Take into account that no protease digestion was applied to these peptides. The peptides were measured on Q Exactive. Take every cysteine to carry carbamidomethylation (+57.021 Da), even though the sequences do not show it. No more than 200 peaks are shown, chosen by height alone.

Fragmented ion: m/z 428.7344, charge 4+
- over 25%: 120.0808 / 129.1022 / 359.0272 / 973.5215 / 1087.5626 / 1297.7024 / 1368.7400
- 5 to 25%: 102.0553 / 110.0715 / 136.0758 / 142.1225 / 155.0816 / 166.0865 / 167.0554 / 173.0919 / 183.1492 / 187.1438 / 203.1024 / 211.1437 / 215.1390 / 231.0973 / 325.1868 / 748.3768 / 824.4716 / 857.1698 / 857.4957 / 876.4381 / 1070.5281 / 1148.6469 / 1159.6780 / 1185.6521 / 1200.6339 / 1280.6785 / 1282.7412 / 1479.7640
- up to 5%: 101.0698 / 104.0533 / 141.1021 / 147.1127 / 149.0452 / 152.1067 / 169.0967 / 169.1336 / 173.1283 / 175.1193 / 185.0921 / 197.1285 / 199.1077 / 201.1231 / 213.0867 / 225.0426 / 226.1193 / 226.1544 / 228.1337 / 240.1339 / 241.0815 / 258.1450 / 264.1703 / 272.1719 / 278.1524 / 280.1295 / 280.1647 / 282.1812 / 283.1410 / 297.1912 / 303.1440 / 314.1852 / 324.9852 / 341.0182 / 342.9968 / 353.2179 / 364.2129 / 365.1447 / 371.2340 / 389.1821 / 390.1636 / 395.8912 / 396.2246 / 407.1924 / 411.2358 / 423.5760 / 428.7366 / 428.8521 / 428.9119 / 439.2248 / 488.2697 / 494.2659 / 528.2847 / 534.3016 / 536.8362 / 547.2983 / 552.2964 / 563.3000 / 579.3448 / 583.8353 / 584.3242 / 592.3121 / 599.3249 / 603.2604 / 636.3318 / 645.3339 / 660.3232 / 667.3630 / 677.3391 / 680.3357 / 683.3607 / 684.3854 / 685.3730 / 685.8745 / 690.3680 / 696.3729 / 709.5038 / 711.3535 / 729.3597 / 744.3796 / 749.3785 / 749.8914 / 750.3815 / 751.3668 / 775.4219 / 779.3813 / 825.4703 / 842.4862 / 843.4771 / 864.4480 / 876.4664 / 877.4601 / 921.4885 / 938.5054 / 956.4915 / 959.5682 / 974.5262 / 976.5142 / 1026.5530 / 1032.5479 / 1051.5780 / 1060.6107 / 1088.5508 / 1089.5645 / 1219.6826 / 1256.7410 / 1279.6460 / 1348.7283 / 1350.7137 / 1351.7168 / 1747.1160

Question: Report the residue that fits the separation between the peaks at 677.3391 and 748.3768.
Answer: With a residue mass of 71.0371, alanine (A) matches the gap of 71.0377.

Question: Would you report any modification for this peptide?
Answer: No, nothing to report.

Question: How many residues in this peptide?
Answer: Peptide length = 15 residues.

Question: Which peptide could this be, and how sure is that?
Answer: {"LTEAPLNPKANREKM": "99%"}

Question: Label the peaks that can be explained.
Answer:
m/z 102.06: imm. E
m/z 104.05: imm. M
m/z 187.14: a2
m/z 197.13: b2-H2O
m/z 215.14: b2
m/z 278.15: y2
m/z 282.18: internal APL
m/z 297.19: internal PKA
m/z 325.19: internal PLN
m/z 389.18: y3-H2O
m/z 390.16: y3-NH3
m/z 396.22: internal APLN
m/z 407.19: y3
m/z 411.24: internal NPKA
m/z 428.74: parent++++
m/z 494.27: b5-H2O
m/z 528.28: internal NREK
m/z 563.30: y4
m/z 592.31: y10-NH3++
m/z 677.34: y5
m/z 696.37: internal PKANRE
m/z 748.38: y6
m/z 749.38: y6 13C
m/z 750.38: y6 13C2
m/z 876.47: y7
m/z 956.49: y8-NH3
m/z 973.52: y8
m/z 974.53: y8 13C
m/z 1070.53: y9-NH3
m/z 1087.56: y9
m/z 1200.63: y10
m/z 1280.68: y11-NH3
m/z 1297.70: y11
m/z 1350.71: y12-H2O
m/z 1351.72: y12-H2O 13C
m/z 1368.74: y12
m/z 1479.76: y13-H2O